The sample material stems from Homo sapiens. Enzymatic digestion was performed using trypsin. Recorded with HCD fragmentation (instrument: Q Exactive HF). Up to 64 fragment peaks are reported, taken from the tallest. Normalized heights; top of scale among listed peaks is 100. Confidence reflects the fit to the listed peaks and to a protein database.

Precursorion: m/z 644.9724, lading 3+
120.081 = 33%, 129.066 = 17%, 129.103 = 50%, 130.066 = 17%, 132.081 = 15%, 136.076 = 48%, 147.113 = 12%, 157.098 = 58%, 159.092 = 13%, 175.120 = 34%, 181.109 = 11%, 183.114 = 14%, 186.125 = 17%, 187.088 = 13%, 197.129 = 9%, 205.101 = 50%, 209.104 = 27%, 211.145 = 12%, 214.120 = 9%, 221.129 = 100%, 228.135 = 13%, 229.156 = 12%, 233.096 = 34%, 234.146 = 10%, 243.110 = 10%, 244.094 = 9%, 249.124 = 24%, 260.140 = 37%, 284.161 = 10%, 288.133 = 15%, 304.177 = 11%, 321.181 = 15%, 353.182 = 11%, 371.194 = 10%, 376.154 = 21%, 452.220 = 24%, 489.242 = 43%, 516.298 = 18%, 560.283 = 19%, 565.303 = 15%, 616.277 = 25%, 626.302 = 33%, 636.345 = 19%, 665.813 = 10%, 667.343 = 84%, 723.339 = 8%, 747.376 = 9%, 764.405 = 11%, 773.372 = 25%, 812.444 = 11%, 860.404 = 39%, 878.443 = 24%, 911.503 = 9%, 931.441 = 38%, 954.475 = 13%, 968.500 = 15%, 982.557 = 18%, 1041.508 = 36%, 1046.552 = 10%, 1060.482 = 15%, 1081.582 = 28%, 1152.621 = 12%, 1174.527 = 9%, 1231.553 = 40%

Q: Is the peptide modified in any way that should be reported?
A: Modified: yes (methylation on E3).

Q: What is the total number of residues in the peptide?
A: It has 17 residues.

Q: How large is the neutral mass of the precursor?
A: Evaluating 3 × (m/z − 1.00728) gives 1931.895 Da.

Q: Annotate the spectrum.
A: 120.081 imm. F, 175.120 y1, 205.101 a2, 233.096 b2, 353.182 E[+14.0157]LN-18 internal, 371.194 E[+14.0157]LN internal, 376.154 b3, 489.242 b4, 616.277 y11^2, 626.302 y5, 665.813 y12^2, 773.372 y6, 860.404 y7, 931.441 y8, 1060.482 y9, 1174.527 y10, 1231.553 y11

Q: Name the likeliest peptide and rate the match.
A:
1. TME[+14.0157]LNVGNEASFHGQER - 0.90

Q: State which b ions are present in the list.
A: b2, b3 and b4.

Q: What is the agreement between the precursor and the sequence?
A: Theoretical m/z 644.9671; mass error +8.2 ppm.

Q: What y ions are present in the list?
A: y1, y5, y6, y7, y8, y9, y10, y11 and y12.

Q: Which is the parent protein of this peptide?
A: Telomere-associated protein RIF1 (RIF1, Q5UIP0), residues 1916 to 1932.